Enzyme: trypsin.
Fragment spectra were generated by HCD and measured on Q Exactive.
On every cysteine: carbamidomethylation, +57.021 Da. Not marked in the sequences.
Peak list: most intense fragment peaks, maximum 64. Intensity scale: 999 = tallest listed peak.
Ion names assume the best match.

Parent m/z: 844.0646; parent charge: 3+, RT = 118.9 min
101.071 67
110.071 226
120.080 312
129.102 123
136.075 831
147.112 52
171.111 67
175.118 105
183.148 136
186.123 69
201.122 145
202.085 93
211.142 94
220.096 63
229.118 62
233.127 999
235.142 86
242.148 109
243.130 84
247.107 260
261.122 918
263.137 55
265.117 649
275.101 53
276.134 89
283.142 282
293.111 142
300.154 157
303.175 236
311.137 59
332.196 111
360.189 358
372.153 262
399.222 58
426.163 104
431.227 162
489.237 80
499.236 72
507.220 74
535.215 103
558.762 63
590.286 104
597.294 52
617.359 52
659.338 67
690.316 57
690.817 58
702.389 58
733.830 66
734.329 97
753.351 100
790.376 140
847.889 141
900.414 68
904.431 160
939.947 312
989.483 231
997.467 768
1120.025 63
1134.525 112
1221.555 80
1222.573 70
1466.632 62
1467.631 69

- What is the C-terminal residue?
  That is arginine (R).

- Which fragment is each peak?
  - 175.118: y1 +R
- 303.175: y2 +Q
- 489.237: y4 +GE
- 590.286: y5 +T
- 753.351: y6 +Y
- 900.414: y7 +F
- 997.467: y8 +P
- 499.236: y8(2+)
- 1134.525: y9 +H
- 1221.555: y10 +S
- 690.316: y12(2+) +SA
- 733.830: y13(2+) +S
- 790.376: y14(2+) +I
- 847.889: y15(2+) +D
- 904.431: y16(2+) +L
- 939.947: y17(2+) +A
- 989.483: y18(2+) +V
- 293.111: b2 +EY
- 558.762: y9-H2O(2+)
- 275.101: b2-H2O
- 372.153: b3-H2O
- 535.215: b4-H2O
- 265.117: a2
- 171.111: internal VA
- 201.122: internal IS
- 229.118: internal LD
- 233.127: internal YP-CO
- 235.142: internal YV-CO
- 261.122: internal YP
- 263.137: internal YV
- 283.142: internal FY-CO
- 300.154: internal ALD
- 311.137: internal FY
- 360.189: internal PYV
- 399.222: internal VALD
- 431.227: internal PYVA
- 659.338: internal PYVALD
- 101.071: Imm-Q
- 110.071: Imm-H
- 120.080: Imm-F
- 136.075: Imm-Y
- 690.817: y12(2+) isotope
- 734.329: y13(2+) isotope

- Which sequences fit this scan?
  EYPYVALDISSASHPFYTGEQR, almost certain

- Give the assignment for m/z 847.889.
  The peak at m/z 847.889 is y15(2+): the last 15 residues (DISSASHPFYTGEQR), charge 2+.

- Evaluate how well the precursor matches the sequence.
  A theoretical m/z of 844.0677 puts the error at -3.7 ppm.